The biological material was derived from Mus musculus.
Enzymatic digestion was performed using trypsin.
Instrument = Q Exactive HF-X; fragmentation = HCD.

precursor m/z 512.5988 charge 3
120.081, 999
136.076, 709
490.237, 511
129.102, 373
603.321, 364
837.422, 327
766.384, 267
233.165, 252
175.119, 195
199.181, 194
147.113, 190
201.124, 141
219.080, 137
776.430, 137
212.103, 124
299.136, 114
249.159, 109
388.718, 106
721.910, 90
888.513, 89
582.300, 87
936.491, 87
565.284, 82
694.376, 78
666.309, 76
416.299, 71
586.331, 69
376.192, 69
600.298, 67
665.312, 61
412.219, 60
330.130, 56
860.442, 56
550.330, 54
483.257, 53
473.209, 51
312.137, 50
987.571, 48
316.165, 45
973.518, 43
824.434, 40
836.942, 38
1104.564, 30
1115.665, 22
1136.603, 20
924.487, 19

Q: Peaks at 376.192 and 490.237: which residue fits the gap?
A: Difference 114.045, in line with asparagine (N) (residue mass 114.043).

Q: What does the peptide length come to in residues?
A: Number of residues: 14.

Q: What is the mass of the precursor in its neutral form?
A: M = (m/z − 1.00728) × 3 = 1534.775 Da.

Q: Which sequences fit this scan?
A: {"TSPNSLVAYINNSR": 0.99}

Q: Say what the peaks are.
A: imm(Y) 136.076, y1 175.119, internal-SL 201.124, internal-PN 212.103, internal-SPN 299.136, y3 376.192, internal-PNSL 412.219, y4-NH3 473.209, y4 490.237, b6 600.298, y5 603.321, y6 766.384, y7 837.422, y8 936.491, y10 1136.603

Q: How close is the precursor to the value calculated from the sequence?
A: The computed m/z is 512.5986; the error is therefore +0.4 ppm.

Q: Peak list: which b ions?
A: b6.

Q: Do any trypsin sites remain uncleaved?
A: Zero.